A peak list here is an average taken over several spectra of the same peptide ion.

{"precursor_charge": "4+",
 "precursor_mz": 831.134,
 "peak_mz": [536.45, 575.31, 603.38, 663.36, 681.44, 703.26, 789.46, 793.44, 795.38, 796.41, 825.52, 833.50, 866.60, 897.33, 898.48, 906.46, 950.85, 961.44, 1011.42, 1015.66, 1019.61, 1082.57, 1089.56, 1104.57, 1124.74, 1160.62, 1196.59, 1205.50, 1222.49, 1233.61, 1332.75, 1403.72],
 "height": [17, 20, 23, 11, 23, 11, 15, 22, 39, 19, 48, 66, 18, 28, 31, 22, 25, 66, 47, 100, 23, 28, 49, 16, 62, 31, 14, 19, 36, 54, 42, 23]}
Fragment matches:
795.38  y6
1222.49  y10
906.46  y24^3
1082.57  b9
663.36  y5-NH3
1205.50  y10-NH3
703.26  b6-NH3
1011.42  y8 or b8
796.41  y6 iso1
Putative peptide: ITDFQDYQAIIGHQAVALDPNDTDQMDMR
Posterior probability: 60%
Close rivals: nothing close

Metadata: Species: Escherichia coli. For these spectra the fragmentation method was HCD. MS2 resolution: low (0.5 m/z tolerance).